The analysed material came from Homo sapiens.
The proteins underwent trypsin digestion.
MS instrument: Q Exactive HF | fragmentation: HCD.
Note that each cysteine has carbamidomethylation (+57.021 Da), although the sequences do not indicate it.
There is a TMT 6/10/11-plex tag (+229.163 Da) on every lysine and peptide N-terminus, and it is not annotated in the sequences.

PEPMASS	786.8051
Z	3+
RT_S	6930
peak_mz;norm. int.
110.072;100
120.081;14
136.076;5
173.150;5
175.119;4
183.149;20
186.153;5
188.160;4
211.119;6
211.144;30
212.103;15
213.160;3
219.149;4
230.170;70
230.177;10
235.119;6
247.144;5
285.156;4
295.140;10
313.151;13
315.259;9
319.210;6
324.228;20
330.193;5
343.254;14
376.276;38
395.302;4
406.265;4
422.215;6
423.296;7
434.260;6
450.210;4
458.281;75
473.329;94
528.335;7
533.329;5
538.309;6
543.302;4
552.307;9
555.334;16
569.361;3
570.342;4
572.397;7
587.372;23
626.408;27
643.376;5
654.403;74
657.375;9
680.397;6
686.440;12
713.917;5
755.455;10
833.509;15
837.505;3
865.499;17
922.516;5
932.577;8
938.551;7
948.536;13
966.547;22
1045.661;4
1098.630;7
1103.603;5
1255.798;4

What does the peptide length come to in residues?
Residues: 17.

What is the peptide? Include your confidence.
{"IDPVPNTHPLLVFVNPK": "confident"}

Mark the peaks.
110.072,immonium H
120.081,immonium F
183.149,internal PL-CO
211.144,internal PL
212.103,internal PN
213.160,internal LV
219.149,internal VF-CO
230.170,intact tag
235.119,internal HP
247.144,internal VF
295.140,internal PNT-H2O
313.151,internal PNT
315.259,a1
324.228,internal PLL
343.254,b1
376.276,y1
423.296,internal PLLV
450.210,internal PNTH
458.281,b2
473.329,y2
543.302,b8-H2O(2+)
552.307,b8(2+)
555.334,b3
569.361,y3-H2O
570.342,y3-NH3
587.372,y3
626.408,a4
654.403,b4
657.375,b10(2+)
686.440,y4
713.917,b11(2+)
833.509,y5
837.505,a6
865.499,b6
932.577,y6
938.551,a7
948.536,b7-H2O
966.547,b7
1045.661,y7
1103.603,b8
1255.798,y9

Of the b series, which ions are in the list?
b1, b2, b3, b4, b6, b7, b8, b10 and b11.